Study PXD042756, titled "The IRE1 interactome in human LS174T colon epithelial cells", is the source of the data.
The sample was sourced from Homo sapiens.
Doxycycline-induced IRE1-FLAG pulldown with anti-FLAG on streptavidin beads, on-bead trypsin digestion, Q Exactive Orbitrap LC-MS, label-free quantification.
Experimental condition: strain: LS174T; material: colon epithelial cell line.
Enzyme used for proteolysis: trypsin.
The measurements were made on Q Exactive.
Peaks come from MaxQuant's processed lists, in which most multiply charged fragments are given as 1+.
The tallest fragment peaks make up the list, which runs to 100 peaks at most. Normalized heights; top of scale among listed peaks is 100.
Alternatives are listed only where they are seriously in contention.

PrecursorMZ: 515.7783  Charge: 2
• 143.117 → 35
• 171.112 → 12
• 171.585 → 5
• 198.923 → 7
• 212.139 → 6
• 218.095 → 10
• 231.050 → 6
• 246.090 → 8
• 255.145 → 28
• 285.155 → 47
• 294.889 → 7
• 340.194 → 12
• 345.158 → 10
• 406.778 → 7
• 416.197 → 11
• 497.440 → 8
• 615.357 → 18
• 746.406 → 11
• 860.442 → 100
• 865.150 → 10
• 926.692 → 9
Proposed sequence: AVNMVPFPR (more likely than not, 70%)
Observed mass: 1029.542 Da
Peak identities:
| m/z | ion |
|---|---|
| 860.442 | y7 |
| 285.155 | b3 |
| 143.117 | a2 |
| 255.145 | y2-NH3 |
| 615.357 | y5 |
| 171.112 | b2 |
| 746.406 | y6 |
| 416.197 | b4 |
| 345.158 | int(VNM) |
| 218.095 | int(NM-CO) |
| 246.090 | int(NM) |